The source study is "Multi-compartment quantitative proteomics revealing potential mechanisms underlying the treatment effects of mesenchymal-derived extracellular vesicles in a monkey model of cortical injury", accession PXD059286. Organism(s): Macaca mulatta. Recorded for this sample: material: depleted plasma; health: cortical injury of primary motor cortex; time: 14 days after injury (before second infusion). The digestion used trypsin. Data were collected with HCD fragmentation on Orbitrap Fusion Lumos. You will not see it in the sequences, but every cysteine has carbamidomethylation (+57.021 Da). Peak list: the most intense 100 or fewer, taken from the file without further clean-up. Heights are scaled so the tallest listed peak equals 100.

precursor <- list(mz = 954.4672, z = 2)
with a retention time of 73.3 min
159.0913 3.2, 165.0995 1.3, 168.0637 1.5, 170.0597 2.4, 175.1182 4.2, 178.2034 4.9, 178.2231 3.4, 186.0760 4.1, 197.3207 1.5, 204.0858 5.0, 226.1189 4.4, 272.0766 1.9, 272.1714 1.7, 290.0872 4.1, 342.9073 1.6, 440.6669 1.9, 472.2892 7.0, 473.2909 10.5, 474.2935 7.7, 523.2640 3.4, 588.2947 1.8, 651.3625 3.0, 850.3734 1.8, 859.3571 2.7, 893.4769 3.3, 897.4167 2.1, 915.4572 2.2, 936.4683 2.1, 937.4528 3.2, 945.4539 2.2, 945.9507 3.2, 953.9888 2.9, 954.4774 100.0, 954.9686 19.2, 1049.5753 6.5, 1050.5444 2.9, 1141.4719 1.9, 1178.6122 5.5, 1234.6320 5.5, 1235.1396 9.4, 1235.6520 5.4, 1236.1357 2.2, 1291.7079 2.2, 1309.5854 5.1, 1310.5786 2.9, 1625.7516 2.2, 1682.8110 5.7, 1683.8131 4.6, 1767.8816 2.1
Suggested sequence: PQGSCSLEGVEIKGGSFR, probability 0.90
Molecular formula: C80H130N24O28S; Calculated monoisotopic mass: 1906.9207 Da; Error: -0.5 ppm; Bonds covered: 8 of 17; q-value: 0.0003; Precursor neutral mass: 1906.920 Da; Residues whose order the peaks leave open: P1-Q2, G3-S6, G9-V10, E11-I12, G14-F17
Fragment annotation: 175.1182: y1+; 523.2640: y5+; 651.3625: y6+; 893.4769: y8+; 1049.5753: y10+; 1178.6122: y11+; 1291.7079: y12+; 1682.8110: y16+; 226.1189: b2+; 859.3571: b8+; 897.4167: y17-NH3++; 945.4539: p-H2O++; 945.9507: p-NH3++; 1683.8131: y16+ iso1